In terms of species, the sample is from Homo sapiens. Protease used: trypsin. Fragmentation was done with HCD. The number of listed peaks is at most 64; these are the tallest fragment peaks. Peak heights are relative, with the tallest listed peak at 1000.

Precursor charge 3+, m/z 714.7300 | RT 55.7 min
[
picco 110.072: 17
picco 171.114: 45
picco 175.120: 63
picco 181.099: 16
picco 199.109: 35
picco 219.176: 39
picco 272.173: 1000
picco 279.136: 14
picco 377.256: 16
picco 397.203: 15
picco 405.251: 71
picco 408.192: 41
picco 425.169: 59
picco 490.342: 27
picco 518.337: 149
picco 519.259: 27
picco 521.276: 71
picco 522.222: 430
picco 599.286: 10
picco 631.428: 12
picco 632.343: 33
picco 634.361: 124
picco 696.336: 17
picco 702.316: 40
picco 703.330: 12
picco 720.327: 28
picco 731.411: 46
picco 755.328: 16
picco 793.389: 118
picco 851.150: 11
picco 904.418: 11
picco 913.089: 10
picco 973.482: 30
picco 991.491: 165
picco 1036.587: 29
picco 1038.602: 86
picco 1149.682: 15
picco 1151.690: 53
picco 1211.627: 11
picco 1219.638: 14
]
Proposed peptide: (ac)-DLHILPPPLIPTPPPDDPR
ID confidence: firm
Theoretical neutral mass: 2141.1521 Da; Intensity explained: 87%; Bond coverage: 11 of 18; From protein: Sorting nexin-15 (SNX15, Q9NRS6); Location: 137-155; Neutral mass: 2141.168 Da
Peaks accounted for:
272.173: y2
522.222: int. PPPDD
991.491: y9
518.337: int. PPPLI
634.361: b5
793.389: y7
1038.602: b9
405.251: int. LPPP
521.276: b4
175.120: y1
425.169: int. PPDD
1151.690: b10
731.411: b6
171.114: int. PT-CO
408.192: b3
199.109: int. PT
973.482: y9-H2O
110.072: Imm-H
696.336: y6
181.099: int. PT-H2O
599.286: y5